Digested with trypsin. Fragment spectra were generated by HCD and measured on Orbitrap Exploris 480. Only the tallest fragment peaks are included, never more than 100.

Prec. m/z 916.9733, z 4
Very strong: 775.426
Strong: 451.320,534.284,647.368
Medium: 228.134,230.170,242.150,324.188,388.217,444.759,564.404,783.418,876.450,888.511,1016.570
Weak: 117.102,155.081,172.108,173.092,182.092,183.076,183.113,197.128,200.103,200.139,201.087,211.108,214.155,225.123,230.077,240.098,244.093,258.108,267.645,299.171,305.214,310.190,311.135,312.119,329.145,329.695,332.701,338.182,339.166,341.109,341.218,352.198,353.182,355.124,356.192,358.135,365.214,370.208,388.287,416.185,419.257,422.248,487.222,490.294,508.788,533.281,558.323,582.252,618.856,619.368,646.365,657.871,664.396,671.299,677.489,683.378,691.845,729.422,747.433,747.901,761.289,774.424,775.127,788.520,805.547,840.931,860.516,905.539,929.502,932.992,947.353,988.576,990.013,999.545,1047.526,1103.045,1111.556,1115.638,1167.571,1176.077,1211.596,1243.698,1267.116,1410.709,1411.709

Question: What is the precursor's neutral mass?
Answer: The calculation (m/z − 1.00728) × 4 returns 3663.864 Da.

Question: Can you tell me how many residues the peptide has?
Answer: Length: 26 residues.

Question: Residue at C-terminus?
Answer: Lysine (K).

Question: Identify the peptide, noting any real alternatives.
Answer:
1. [+304.2071]-NDLQLQVQAEQDNLADAEERC[+57.0215]DQLIK[+304.2071], probability 99%

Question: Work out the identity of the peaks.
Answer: b4+ = 775.43; b2+ = 534.28; b3+ = 647.37; y1+ = 451.32; b5+ = 888.51; internal-LQ = 242.15; b6+ = 1016.57; y2+ = 564.40; y10++ = 783.42; y12++ = 876.45; internal-QV = 228.13; b7+ = 1115.64; y14++ = 990.01; y11++ = 840.93; a4+ = 747.43; b1+ = 419.26; y4+ = 805.55; y3+ = 677.49; y8++ = 683.38; y15++ = 1047.53; tag ion = 305.21; internal-QAE = 329.15; internal-QV-CO = 200.14; internal-QA = 200.10; y18++ = 1211.60; internal-EQ-H2O = 240.10; y13++ = 932.99; internal-VQA = 299.17; y7++ = 618.86; internal-AE = 201.09; internal-QD = 244.09; a5+ = 860.52; y17++ = 1176.08; y16++ = 1111.56; a3+ = 619.37; y16-NH3++ = 1103.05; internal-QLQ = 370.21; a6+ = 988.58; internal-QA-CO = 172.11; y4-NH3+ = 788.52; internal-QVQ = 356.19; internal-AE-H2O = 183.08; b8+ = 1243.70; y19-NH3++ = 1267.12; y9++ = 747.90; internal-QAE-H2O = 311.14; internal-QDN = 358.14; internal-LQV = 341.22; internal-DN = 230.08; internal-LQ-CO = 214.16; internal-AE-CO = 173.09; internal-EQ = 258.11; b6-NH3+ = 999.55; y17-NH3++ = 1167.57

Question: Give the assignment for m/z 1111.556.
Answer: The signal at m/z 1111.556 is annotated y16++: the last 16 residues (QDNLADAEERCDQLIK), charge 2+.

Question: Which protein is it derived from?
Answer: Myosin-7 (MYH7, P12883), residues 885 to 910.

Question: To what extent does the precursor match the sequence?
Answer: The theoretical m/z is 916.9738, which gives an error of -0.5 ppm.